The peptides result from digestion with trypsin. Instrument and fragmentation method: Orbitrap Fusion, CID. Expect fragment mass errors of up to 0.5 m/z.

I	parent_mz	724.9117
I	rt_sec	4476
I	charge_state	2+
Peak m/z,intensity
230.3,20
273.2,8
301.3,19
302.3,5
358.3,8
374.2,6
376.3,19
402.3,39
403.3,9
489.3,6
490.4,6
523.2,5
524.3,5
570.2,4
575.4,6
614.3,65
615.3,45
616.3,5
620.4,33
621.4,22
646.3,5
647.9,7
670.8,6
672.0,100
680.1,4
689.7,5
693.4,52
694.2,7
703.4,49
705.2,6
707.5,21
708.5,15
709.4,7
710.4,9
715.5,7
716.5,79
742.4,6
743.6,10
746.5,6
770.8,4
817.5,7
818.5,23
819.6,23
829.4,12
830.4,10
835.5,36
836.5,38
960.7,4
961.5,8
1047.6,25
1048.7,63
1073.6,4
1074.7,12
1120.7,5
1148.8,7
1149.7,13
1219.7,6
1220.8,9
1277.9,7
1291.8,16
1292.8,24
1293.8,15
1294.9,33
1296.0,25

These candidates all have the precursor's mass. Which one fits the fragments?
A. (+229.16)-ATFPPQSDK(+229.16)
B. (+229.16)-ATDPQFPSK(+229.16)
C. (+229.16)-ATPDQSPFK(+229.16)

(C)
Per candidate, the matched b and y ions number 9 for A, 11 for B and 14 for C.

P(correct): 0.99
Fragment matches:
273.2: a1
301.3: b1
358.3: y1-18
374.2: a2
376.3: y1
402.3: b2
403.3: b2 isotope
614.3: b4
620.4: y3
707.5: y4
742.4: b5
817.5: y5-18
818.5: y5-17
829.4: b6
835.5: y5
1047.6: y7
1073.6: b8
1148.8: y8